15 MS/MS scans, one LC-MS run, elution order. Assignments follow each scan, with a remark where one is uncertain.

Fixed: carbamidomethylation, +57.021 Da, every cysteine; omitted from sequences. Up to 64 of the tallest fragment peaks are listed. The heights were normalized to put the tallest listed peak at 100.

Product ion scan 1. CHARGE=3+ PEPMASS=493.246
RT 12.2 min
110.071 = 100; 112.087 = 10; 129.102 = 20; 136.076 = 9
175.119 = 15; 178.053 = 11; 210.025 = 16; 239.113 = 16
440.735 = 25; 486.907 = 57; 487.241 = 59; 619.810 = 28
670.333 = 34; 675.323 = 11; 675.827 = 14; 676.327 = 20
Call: HTGSVDVYTEGRR with an M+1 precursor (90%)
Calculated mass: 1475.7117 Da | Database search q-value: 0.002 | Residues whose order the peaks leave open: G3-D6, V7-R12
Fragment ions: 110.071 (immonium H), 487.241 (prec-H2O+++ iso1), 486.907 (prec-H2O+++), 670.333 (y(12)++), 619.810 (y(11)++), 440.735 (y(7)++), 239.113 (b(2)+), 175.119 (y(1)+), 112.087 (immonium R-NH3), 136.076 (immonium Y)

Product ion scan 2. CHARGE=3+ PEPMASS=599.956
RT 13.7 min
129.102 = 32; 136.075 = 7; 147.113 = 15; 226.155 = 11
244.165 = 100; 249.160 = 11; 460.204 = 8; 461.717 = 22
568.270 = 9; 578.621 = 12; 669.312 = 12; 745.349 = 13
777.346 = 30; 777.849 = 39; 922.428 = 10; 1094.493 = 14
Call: M(ox)RVYDGENLKDTDPK with an M+1 precursor (90%)
Calculated mass: 1795.8411 Da | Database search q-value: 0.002 | Residues whose order the peaks leave open: M1-L9, K10-D11, T12-D13
Fragment ions: 244.165 (y(2)+), 777.849 (b(13)++ iso1), 129.102 (y(1)-H2O+), 777.346 (b(13)++), 147.113 (y(1)+), 1094.493 (b(9)+), 669.312 (b(11)++), 226.155 (y(2)-H2O+), 460.204 (KDTD internal), 136.075 (immonium Y)

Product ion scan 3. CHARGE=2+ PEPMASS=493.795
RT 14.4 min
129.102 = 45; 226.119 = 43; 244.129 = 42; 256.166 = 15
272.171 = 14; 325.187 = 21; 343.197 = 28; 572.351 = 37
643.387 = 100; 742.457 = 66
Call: DKVAGLVQR with an M+1 precursor (85%); else anything else (15%)
Calculated mass: 984.5716 Da | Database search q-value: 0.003 | Residues whose order the peaks leave open: D1-K2, G5-R9
Fragment ions: 643.387 (y(6)+), 742.457 (y(7)+), 226.119 (b(2)-H2O+), 244.129 (b(2)+), 572.351 (y(5)+), 343.197 (b(3)+), 325.187 (b(3)-H2O+)

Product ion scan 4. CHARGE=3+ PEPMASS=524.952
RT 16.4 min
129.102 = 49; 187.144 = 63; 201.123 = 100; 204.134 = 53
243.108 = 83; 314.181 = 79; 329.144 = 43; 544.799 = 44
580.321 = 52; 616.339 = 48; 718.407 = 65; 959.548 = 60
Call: AGNVAAEGAIAVKTDGK with an M+1 precursor (90%)
Calculated mass: 1570.8315 Da | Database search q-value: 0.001 | Residues whose order the peaks leave open: A1-N3, V4-A5, G8-I10, A11-D15, G16-K17
Fragment ions: 243.108 (b(3)+), 718.407 (y(7)+), 959.548 (y(10)+), 204.134 (y(2)+), 580.321 (y(12)++), 129.102 (y(1)-H2O+), 544.799 (y(11)++), 329.144 (AAEG internal)

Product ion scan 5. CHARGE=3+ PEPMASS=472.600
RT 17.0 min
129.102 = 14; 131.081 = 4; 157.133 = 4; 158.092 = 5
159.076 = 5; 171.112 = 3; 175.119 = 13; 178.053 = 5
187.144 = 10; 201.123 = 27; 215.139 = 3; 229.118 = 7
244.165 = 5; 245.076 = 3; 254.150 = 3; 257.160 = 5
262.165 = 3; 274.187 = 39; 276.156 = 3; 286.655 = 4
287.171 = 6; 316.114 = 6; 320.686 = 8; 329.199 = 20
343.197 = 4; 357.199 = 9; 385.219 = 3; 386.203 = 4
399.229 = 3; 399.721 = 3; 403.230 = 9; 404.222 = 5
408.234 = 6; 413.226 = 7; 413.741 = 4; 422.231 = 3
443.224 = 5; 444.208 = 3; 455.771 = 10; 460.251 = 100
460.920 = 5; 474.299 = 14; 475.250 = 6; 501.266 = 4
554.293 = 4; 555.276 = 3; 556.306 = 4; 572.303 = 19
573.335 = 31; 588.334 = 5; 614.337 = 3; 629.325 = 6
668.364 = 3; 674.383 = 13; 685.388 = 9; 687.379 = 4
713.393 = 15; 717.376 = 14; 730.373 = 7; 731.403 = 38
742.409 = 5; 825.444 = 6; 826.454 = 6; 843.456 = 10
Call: no confident match

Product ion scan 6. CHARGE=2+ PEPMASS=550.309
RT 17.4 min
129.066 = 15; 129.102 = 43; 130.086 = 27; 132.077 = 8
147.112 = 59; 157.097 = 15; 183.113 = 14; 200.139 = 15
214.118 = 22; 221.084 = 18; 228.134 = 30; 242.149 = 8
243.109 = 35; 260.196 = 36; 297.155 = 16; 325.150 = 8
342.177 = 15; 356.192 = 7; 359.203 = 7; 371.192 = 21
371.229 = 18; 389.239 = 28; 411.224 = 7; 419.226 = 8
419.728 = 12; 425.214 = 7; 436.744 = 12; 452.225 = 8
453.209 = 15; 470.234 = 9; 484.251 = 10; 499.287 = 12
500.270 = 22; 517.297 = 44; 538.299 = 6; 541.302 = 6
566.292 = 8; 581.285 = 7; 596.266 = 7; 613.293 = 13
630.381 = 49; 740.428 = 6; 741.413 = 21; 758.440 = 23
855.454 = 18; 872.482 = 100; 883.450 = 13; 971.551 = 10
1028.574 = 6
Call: no reliable match

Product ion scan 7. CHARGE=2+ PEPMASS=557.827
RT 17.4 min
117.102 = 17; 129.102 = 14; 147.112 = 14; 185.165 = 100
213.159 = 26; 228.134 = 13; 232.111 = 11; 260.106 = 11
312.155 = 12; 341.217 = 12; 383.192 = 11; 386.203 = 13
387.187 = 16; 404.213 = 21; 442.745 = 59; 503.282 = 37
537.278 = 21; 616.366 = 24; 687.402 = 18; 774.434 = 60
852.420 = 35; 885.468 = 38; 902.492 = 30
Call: LVQSALVQEK (90%)
Calculated mass: 1113.6394 Da | Residues whose order the peaks leave open: L1-V2, Q8-E9
Fragment ions: 185.165 (a(2)+), 774.434 (y(7)+), 442.745 (y(8)-H2O++), 885.468 (y(8)-NH3+), 503.282 (y(4)+), 902.492 (y(8)+), 213.159 (b(2)+), 616.366 (y(5)+), 404.213 (y(3)+), 687.402 (y(6)+), 387.187 (y(3)-NH3+), 129.102 (y(1)-H2O+), 147.112 (y(1)+), 228.134 (VQ internal), 386.203 (y(3)-H2O+), 341.217 (b(3)+)

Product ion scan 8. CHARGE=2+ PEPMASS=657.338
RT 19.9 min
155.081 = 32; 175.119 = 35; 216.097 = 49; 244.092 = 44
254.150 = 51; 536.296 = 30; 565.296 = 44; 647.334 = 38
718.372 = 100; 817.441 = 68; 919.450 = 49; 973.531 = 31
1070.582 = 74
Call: NEPGVVAIE(me)SER (45%); else NEPGVVAIESE(me)R (45%)
Too few site-determining ions to place the modification firmly.
Fragment ions, taking the likeliest candidate: 718.372 (y(6)+), 1070.582 (y(10)+), 817.441 (y(7)+), 254.150 (PGV internal), 216.097 (a(2)+), 244.092 (b(2)+), 647.334 (y(5)+), 175.119 (y(1)+), 155.081 (PG internal), 973.531 (y(9)+)

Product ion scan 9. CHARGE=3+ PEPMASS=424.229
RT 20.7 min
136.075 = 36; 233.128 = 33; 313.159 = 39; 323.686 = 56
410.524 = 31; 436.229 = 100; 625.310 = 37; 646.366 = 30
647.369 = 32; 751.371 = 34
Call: VM(ox)IHQPLGGFR (60%); else anything else (40%)
Fragment ions: 436.229 (y(4)+), 323.686 (y(6)++), 313.159 (b(5)++), 625.310 (b(5)+), 646.366 (y(6)+)

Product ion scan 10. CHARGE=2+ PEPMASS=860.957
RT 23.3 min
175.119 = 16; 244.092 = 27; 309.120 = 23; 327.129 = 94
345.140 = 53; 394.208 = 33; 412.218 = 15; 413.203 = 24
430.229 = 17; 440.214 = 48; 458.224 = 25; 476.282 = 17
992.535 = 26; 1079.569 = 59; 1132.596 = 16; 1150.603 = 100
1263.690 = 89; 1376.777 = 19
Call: none found

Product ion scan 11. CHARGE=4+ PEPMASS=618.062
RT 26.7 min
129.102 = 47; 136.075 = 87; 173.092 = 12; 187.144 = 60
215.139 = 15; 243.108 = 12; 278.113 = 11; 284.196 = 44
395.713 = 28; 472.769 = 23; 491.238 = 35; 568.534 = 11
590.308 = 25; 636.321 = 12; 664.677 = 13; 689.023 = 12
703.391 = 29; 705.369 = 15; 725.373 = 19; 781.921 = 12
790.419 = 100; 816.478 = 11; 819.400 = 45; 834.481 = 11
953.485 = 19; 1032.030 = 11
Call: YNQAGEDKEQVFDKLIVCVGR with an M+1 precursor (90%)
Calculated mass: 2467.2166 Da | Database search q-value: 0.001 | Residues whose order the peaks leave open: Y1-N2, G5-K8, E9-K14, C18-R21
Fragment ions: 136.075 (immonium Y), 491.238 (y(4)+), 703.391 (y(6)+), 590.308 (y(5)+), 664.677 (y(17)+++), 781.921 (y(13)++), 816.478 (y(7)+), 1032.030 (y(18)++), 278.113 (b(2)+)

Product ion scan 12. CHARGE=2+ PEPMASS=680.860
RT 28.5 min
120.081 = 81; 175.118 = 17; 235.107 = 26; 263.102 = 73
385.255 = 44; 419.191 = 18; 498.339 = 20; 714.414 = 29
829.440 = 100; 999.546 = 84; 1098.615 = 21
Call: FDVGIDSE(me)VPLR (60%); else anything else (40%)
Fragment ions: 829.440 (y(7)+), 999.546 (y(9)+), 120.081 (immonium F), 263.102 (b(2)+), 385.255 (y(3)+), 714.414 (y(6)+), 235.107 (a(2)+), 1098.615 (y(10)+), 419.191 (b(4)+), 175.118 (y(1)+)

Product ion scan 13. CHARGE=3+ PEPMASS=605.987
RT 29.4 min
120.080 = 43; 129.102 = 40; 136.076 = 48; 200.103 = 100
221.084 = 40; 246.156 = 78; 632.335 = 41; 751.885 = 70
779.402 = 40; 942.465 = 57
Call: GAAIFGDKIYFGTLDAR with an M+1 precursor (90%)
Calculated mass: 1813.9363 Da | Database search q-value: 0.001 | Residues whose order the peaks leave open: G1-A3, F5-I9, G12-D15, A16-R17
Fragment ions: 200.103 (b(3)+), 246.156 (y(2)+), 751.885 (y(13)++), 942.465 (y(8)+), 136.076 (immonium Y), 120.080 (immonium F), 632.335 (y(6)+), 779.402 (y(7)+)

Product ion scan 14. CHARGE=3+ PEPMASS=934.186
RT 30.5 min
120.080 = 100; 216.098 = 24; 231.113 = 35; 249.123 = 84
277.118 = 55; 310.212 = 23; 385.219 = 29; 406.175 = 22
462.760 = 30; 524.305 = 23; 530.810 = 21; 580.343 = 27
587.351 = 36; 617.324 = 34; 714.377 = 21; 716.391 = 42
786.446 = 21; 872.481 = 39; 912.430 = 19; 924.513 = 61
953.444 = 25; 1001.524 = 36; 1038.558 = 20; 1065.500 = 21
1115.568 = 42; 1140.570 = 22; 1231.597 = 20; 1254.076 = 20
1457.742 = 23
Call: SIGHDLKPVLIVAGNGLNEGVVAELER with an M+1 precursor (90%)
Calculated mass: 2798.5290 Da | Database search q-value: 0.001 | Residues whose order the peaks leave open: S1-L10, V12-G16, G20-V21, A23-R27
Fragment ions: 1115.568 (y(10)+), 716.391 (y(6)+), 872.481 (y(8)+), 587.351 (b(11)++), 1001.524 (y(9)+), 617.324 (y(5)+), 310.212 (PVL internal), 786.446 (b(16)++), 530.810 (b(10)++)

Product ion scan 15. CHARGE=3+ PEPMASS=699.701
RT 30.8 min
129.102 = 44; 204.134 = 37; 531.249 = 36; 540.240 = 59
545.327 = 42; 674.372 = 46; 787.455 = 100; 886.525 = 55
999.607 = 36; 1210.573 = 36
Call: EGGTIHDTQSALVLEDLIGK with an M+1 precursor (65%); else DGATIHDTQSALVLEDLIGK with an M+1 precursor (25%)
More than one sequence is compatible with the scan.
Fragment ions, taking the likeliest candidate: 787.455 (y(7)+), 540.240 (b(11)-H2O++), 886.525 (y(8)+), 674.372 (y(6)+), 129.102 (y(1)-H2O+), 545.327 (y(5)+), 204.134 (y(2)+), 999.607 (y(9)+), 1210.573 (b(12)+)

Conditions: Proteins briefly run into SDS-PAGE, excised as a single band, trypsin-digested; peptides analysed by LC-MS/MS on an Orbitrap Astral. Sample details: material: biological traces on historical clothing; extract: SDS-PAGE single band, trypsin digest. For digestion, trypsin was used. The instrument used was Orbitrap Astral.